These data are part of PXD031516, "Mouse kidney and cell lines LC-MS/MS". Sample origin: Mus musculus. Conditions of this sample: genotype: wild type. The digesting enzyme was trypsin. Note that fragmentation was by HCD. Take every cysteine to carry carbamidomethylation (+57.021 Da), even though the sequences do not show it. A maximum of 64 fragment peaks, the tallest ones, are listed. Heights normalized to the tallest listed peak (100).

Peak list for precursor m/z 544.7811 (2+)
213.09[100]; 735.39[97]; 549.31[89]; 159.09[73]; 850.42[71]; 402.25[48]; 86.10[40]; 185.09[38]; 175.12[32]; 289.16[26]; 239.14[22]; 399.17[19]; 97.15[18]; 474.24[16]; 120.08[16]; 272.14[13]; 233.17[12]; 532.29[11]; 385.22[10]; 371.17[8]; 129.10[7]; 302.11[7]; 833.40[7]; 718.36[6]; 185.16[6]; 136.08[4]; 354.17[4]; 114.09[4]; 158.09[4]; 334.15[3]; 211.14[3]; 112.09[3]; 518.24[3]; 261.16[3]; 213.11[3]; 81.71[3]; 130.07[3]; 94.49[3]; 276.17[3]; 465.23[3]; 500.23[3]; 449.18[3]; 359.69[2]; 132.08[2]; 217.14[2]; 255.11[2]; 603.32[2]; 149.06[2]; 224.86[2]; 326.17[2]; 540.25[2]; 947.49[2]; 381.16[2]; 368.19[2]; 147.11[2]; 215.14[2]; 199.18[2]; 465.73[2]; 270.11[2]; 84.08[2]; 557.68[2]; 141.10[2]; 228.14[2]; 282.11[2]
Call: [Formyl]-IPDWFLNR (strong)
Modified residues: formylation on the N-terminus | Backbone bonds with an ion: 7 of 7
Peak assignments:
175.12 → y1
289.16 → y2
402.25 → y3
549.31 → y4
735.39 → y5
850.42 → y6
474.24 → y7^2
239.14 → b2
354.17 → b3
540.25 → b4
158.09 → y1-NH3
272.14 → y2-NH3
385.22 → y3-NH3
532.29 → y4-NH3
718.36 → y5-NH3
359.69 → y5-NH3^2
833.40 → y6-NH3
465.23 → y7-H2O^2
465.73 → y7-NH3^2
114.09 → a1
211.14 → a2
326.17 → a3
185.09 → PD-CO internal
213.09 → PD internal
228.14 → LN internal
233.17 → FL-CO internal
261.16 → FL internal
302.11 → DW internal
334.15 → WF internal
399.17 → PDW internal
449.18 → DWF internal
86.10 → immonium L/I
112.09 → immonium R-NH3
120.08 → immonium F
159.09 → immonium W